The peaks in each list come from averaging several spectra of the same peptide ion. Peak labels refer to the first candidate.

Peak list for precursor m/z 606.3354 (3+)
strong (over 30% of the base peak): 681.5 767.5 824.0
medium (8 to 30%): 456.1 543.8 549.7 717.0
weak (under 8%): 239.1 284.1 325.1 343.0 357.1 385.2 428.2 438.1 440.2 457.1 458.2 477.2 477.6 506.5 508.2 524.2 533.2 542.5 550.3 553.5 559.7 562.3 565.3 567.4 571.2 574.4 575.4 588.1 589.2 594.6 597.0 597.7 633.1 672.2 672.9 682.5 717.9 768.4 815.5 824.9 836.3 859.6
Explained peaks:
  456.1 b5
  457.1 b5+i
  543.8 y16-18^3
  549.7 y16^3
  681.5 y13^2
  717.0 y14^2
  767.5 y15^2
  824.0 y16^2
  859.6 y17^2
Interpretation: VAITAPPVDGQANSHLVK (0.99)
PTMs: none; Theoretical neutral mass: 1815.9843 Da; Share of listed intensity explained: 77%; Residues the ladder does not order: P6-K18

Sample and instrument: The sample was obtained from Escherichia coli. Acquired with CID fragmentation. Fragment tolerance: 0.5 m/z.